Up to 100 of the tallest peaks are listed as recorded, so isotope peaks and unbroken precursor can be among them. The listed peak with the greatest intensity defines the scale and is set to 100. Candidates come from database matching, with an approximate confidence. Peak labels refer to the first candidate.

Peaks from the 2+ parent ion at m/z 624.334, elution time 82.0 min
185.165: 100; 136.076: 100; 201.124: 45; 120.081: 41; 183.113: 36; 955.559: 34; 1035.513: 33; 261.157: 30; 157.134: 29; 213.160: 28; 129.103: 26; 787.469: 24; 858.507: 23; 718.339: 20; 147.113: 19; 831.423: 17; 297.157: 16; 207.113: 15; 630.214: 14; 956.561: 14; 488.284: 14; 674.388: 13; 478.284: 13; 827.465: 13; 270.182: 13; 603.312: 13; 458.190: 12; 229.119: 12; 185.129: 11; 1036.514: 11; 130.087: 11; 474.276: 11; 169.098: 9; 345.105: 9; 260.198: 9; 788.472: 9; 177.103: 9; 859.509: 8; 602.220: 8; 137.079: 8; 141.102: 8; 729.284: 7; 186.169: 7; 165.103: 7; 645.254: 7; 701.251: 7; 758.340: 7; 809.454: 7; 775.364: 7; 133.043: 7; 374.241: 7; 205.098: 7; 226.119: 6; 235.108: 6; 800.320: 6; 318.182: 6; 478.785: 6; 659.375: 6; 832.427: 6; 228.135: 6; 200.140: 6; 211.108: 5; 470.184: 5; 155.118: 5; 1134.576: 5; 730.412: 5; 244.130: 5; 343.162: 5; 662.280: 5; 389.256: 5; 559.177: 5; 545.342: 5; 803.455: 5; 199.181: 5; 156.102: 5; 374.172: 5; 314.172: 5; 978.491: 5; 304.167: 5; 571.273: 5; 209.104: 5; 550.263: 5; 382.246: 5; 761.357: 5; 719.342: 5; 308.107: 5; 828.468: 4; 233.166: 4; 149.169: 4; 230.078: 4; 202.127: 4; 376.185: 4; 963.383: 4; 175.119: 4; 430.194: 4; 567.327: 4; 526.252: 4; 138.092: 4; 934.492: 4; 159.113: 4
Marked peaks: 147.113 y1 +K; 261.157 y2 +N; 374.241 y3 +I; 488.284 y4 +N; 603.312 y5 +D; 718.339 y6 +D; 831.423 y7 +L; 978.491 y8 +F; 1035.513 y9 +G; 1134.576 y10 +V; 213.160 b2 +IV; 270.182 b3 +G; 129.103 y1-H2O; 130.087 y1-NH3; 244.130 y2-NH3; 185.165 a2; 304.167 int VGF; 318.182 int GFL; 343.162 int DNI; 345.105 int DDN; 376.185 int FLD; 458.190 int LDDN; 120.081 imm(F); 186.169 a2+i; 719.342 y6+i; 832.427 y7+i; 1036.514 y9+i
Top hit: IVGFLDDNINK, probability 0.99
Mods: none
Explained intensity: 38%
Bonds covered: 10 of 10
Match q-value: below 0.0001
Protein match: Polysaccharide biosynthesis protein (cap5D, D5RFH5)
Residues the ladder does not order: none

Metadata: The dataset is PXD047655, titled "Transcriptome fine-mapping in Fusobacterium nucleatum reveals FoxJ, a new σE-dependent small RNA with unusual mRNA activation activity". The sample originates from Fusobacterium nucleatum subsp. nucleatum ATCC 23726. Protein cleavage by trypsin. Spectra were recorded on Orbitrap Fusion using HCD fragmentation.